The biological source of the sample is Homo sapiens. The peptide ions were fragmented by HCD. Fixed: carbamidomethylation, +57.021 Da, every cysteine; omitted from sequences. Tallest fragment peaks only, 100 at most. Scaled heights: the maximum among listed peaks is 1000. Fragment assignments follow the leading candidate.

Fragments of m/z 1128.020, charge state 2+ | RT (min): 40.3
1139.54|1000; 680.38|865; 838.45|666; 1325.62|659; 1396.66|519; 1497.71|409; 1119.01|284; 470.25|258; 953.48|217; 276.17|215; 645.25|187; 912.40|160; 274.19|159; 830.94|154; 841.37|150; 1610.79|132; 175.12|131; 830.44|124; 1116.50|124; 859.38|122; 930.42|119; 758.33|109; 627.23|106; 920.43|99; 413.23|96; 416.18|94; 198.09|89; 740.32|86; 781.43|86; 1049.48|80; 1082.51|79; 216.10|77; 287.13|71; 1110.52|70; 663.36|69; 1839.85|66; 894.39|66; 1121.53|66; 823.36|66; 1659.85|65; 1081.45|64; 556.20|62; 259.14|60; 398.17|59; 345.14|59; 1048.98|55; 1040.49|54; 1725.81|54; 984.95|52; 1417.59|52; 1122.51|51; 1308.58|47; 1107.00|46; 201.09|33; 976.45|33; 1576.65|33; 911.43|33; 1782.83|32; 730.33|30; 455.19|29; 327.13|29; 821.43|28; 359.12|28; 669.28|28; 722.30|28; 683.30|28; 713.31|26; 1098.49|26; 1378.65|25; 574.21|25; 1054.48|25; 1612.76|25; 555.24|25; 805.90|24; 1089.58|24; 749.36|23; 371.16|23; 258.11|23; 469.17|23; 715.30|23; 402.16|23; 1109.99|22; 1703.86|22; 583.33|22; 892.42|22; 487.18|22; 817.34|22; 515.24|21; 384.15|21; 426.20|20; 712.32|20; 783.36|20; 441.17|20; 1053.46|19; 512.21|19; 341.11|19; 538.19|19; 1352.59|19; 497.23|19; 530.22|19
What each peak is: y1 = 175.12; b3-H2O = 198.09; int AE = 201.09; b3 = 216.10; int GAE = 258.11; y2-NH3 = 259.14; y2 = 276.17; b4 = 287.13; int SGAE = 345.14; int EGGD = 359.12; int DGTP = 371.16; b5-H2O = 398.17; y3 = 413.23; b5 = 416.18; b6-H2O = 455.19; y4 = 470.25; b7-H2O = 512.21; b7 = 530.22; y5 = 583.33; b8-H2O = 627.23; b8 = 645.25; y6-NH3 = 663.36; y6 = 680.38; b9-H2O = 740.32; y14 2+ = 749.36; b9 = 758.33; y7 = 781.43; y15 2+ = 805.90; y8-NH3 = 821.43; y8 = 838.45; b10-H2O = 841.37; b10 = 859.38; y18-H2O 2+ = 911.43; b11-H2O = 912.40; y18 2+ = 920.43; b11 = 930.42; y9 = 953.48; y19-NH3 2+ = 976.45; y19 2+ = 984.95; y21 2+ = 1048.98; y21 2+ isotope = 1049.48; y10 = 1082.51; b12-H2O = 1098.49; b12 = 1116.50; prec-H2O 2+ = 1119.01; y11-H2O = 1121.53; y11-NH3 = 1122.51; y11 = 1139.54; y12-NH3 = 1308.58; y12 = 1325.62; y13-H2O = 1378.65; y13 = 1396.66; b15 = 1417.59; y14 = 1497.71; y15 = 1610.79; y16 = 1725.81; y17 = 1782.83; y18 = 1839.85
Proposed peptides:
  ASGAEGGDLTAWGEDGTPLGHTR: 99%
Explained intensity: 84% | From protein: WD repeat-containing protein 53 (WDR53, Q7Z5U6) | Residues: 25-47 | Measured neutral mass: 2254.025 Da